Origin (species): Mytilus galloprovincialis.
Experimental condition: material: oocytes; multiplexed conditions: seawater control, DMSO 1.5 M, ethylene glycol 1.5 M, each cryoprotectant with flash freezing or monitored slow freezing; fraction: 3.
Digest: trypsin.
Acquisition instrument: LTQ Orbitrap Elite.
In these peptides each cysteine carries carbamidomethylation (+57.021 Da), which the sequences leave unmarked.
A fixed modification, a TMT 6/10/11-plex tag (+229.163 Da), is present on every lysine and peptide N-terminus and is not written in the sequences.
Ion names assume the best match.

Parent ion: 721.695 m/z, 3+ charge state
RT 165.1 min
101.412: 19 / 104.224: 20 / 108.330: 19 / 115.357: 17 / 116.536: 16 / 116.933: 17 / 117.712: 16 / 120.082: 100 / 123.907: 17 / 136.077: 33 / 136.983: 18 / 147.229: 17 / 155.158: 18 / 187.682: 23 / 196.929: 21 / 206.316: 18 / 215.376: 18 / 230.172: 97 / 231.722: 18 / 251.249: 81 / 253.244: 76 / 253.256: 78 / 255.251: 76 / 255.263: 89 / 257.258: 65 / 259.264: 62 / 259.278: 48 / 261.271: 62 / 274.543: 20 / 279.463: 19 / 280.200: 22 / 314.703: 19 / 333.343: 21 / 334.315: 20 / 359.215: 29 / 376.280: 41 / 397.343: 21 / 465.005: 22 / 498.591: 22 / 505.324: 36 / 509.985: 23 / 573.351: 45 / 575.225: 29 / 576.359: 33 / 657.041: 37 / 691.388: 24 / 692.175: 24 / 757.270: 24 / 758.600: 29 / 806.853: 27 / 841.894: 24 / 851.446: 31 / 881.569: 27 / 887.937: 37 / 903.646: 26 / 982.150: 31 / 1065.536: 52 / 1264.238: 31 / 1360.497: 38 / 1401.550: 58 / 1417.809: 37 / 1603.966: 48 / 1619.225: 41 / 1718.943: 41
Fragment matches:
376.280 y1
505.324 y2
576.359 y3
691.388 y4
359.215 b1
573.351 b3
851.446 b5
1065.536 b7
120.082 F immonium
136.077 Y immonium
230.172 cleaved tag
Leading candidate: ETLYDVDFEMDAEK (90%)
Modifications: only the fixed ones; Elemental formula: C90[13C]8H149N17[15N]2O33S; Monoisotopic mass: 2162.0495 Da; Intensity explained: 23%; Bond coverage: 8 of 13; Protein: VWFD domain-containing protein (MGAL_10B086551, A0A8B6HLW0); Taxon: Mytilus galloprovincialis; Order not shown by the fragments: T2-L3, Y4-D5, V6-D7, F8-M10